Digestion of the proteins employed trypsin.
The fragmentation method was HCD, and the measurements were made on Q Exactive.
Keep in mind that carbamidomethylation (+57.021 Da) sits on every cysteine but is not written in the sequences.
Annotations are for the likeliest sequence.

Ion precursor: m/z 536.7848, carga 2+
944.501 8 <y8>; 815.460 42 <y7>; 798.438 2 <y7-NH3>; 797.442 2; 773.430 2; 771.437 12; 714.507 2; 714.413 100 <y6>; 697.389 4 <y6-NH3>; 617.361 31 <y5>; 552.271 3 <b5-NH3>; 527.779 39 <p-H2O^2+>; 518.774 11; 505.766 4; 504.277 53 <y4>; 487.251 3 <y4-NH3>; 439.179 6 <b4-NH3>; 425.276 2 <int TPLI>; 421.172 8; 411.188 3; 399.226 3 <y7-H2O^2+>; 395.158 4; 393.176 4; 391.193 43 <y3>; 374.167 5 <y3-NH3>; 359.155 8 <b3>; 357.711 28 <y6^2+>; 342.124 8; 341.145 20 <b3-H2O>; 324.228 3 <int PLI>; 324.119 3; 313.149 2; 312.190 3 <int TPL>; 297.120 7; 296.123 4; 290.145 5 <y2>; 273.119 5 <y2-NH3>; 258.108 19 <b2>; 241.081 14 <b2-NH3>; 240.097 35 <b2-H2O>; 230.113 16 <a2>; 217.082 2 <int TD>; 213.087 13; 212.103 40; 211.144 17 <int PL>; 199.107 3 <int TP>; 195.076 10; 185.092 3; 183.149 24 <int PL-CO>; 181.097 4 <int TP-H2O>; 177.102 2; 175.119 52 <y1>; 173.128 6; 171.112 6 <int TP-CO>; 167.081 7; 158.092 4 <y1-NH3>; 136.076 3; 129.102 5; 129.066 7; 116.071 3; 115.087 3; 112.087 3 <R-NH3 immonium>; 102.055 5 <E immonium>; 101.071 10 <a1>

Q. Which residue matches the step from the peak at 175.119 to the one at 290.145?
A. The gap comes to 115.026. The residue that fits is aspartate (D), residue mass 115.027.

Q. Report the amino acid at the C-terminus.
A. R, arginine.

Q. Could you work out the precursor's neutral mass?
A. 1071.555 Da, i.e. (m/z − 1.00728) × 2.

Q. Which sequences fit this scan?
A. QETPLITDR
Conf.: 99%
Other candidates: nothing close

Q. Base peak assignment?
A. What appears at m/z 714.413 is y6, namely the last 6 residues (PLITDR), charge 1+.

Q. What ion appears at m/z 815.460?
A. The peak at m/z 815.460 belongs to y7, i.e. the last 7 residues (TPLITDR), charge 1+.

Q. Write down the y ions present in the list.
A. y1, y2, y3, y4, y5, y6, y7 and y8.

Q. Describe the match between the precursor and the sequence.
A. Theoretical m/z 536.7853; mass error -0.9 ppm.